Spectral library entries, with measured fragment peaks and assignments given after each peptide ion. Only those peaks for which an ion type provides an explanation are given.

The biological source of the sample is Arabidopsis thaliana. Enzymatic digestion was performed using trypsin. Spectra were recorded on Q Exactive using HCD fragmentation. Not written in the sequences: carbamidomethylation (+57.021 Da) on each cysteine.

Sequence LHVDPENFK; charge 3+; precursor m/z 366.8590
102.055 -> 23 [imm E],
110.072 -> 50 [imm H],
120.081 -> 83 [imm F],
129.103 -> 40 [y1-H2O],
130.087 -> 27 [y1-NH3],
147.113 -> 36 [y1],
199.108 -> 6 [internal PE-CO],
209.140 -> 9 [internal HV-CO],
223.156 -> 17 [a2],
227.103 -> 9 [internal PE],
237.135 -> 10 [internal HV],
251.151 -> 100 [b2],
294.182 -> 22 [y2],
350.220 -> 23 [b3],
352.162 -> 28 [internal HVD],
391.200 -> 9 [y3-NH3],
408.225 -> 13 [y3],
465.247 -> 45 [b4],
519.258 -> 22 [y4-H2O]
Estimated probability: 0.99